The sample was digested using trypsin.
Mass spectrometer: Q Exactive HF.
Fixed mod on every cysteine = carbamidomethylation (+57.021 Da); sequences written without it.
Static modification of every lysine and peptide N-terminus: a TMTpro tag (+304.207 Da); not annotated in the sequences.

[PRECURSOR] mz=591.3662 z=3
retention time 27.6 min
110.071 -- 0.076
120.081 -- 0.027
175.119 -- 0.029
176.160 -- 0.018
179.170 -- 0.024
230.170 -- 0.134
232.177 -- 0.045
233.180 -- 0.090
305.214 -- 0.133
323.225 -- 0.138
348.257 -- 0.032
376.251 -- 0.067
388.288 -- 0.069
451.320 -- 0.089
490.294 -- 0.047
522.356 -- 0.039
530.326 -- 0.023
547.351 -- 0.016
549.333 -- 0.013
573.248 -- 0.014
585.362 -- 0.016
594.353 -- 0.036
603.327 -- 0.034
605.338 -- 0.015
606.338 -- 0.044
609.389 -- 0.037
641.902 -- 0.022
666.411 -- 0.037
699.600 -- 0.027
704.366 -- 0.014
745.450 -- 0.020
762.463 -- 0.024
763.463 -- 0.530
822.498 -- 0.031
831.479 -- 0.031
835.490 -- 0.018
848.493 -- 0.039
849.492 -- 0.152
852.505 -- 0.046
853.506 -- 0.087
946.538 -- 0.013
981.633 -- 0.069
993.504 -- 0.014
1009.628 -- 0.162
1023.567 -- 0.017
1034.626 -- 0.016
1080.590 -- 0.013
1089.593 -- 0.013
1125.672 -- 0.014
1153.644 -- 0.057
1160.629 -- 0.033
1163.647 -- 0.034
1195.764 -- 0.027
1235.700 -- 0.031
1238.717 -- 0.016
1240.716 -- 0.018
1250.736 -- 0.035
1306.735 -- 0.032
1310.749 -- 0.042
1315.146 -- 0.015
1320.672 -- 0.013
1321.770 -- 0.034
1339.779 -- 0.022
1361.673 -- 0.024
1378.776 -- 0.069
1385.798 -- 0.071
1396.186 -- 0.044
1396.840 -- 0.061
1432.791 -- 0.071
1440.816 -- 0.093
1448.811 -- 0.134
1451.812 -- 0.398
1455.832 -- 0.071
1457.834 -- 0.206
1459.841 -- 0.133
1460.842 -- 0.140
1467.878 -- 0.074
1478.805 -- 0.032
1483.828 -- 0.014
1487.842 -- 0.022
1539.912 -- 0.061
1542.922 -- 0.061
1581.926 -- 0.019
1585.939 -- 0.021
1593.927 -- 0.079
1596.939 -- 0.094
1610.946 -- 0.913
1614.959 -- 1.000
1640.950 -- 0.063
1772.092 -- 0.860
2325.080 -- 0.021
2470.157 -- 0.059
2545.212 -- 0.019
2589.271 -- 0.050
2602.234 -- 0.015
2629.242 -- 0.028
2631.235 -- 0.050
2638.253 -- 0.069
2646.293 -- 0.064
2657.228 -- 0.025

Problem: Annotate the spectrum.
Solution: 451.32 (y1 +K), 522.36 (y2 +A), 609.39 (y3 +S), 666.41 (y4 +G), 763.46 (y5 +P), 1195.76 (y6 +K), 641.90 (y7++ +S), 1396.84 (y8 +N), 376.25 (b1 +A), 490.29 (b2 +N), 1009.63 (b4 +SK), 1250.74 (b7 +PGS), 1321.77 (b8 +A), 745.45 (y5-H2O), 348.26 (a1), 549.33 (a3), 981.63 (a4), 585.36 (p-H2O+++), 1772.09 (p), 305.21 (cleaved tag)

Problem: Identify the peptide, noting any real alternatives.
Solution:
1. ANSKPGSAK - 0.99